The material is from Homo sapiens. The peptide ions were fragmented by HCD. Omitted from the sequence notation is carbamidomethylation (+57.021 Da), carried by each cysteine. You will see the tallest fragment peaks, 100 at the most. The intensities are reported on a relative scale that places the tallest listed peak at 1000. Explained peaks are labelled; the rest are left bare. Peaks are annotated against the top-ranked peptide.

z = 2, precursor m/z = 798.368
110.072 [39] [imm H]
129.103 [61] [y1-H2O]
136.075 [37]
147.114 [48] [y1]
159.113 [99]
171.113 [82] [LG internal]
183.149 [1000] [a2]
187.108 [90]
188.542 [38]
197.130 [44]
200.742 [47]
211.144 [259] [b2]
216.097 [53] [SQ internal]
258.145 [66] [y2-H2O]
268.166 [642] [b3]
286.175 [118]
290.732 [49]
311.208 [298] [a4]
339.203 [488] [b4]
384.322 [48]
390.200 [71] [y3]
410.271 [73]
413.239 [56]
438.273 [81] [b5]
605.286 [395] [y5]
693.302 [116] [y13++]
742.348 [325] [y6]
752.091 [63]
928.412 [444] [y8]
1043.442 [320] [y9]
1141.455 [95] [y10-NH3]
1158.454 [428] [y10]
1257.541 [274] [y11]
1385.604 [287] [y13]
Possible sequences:
* PLGAVDDGEHSQNEK, 0.99
Modifications: none | Elemental formula: C65H102N20O27 | Intensity explained: 89% | Backbone bonds with an ion: 10 of 14 | Species: Homo sapiens | Measured neutral mass: 1594.721 Da | Stretches of unproven order: P1-L2, G8-E9, S11-Q12, N13-E14